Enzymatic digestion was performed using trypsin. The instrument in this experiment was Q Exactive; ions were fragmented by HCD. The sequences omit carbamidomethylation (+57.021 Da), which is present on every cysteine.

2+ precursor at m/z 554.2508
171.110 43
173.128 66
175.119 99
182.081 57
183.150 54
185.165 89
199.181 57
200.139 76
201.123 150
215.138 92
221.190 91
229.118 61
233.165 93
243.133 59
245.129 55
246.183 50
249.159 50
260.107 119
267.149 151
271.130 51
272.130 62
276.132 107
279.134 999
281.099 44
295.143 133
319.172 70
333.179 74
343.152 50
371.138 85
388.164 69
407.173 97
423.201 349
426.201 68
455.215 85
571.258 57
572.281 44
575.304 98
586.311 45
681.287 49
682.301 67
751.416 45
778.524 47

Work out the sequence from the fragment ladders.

Neutral precursor mass: 1106.487 Da, from m/z 554.2508 at charge 2+.

y ladder, read from the C-terminal end, beginning with water plus a proton (19.018):
y1 182.081: +163.063 = Y
y2 279.134: +97.053 = P
y3 426.201: +147.067 = F
How far from the last y ion to MH+? 681.29 = residues not identified by this step

b series from the N-terminal end, starting value H+ (1.007):
b2 295.143: +294.136 = a gap consistent with F + F
b3 423.201: +128.058 = Q
b5 682.301: +259.100 = perhaps C(+57.02) + V, or M + Q (order unknown)
Last b ion to MH+ minus water: 407.18 = residues not identified by this step

Sequence with mass gaps: <294.136>Q<259.100>FPY.

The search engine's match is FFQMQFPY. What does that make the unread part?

294.136 = FF (calculated 294.137)
259.100 = MQ (calculated 259.099)
Peptide mass: 1106.490 Da (calculated).

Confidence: firm, 98%
Interpreted peaks:
- 182.081: y1
- 245.129: FP internal
- 260.107: QM internal
- 267.149: a2
- 276.132: FQ internal
- 279.134: y2
- 295.143: b2
- 388.164: QMQ internal
- 407.173: FQM internal
- 423.201: b3
- 426.201: y3
- 682.301: b5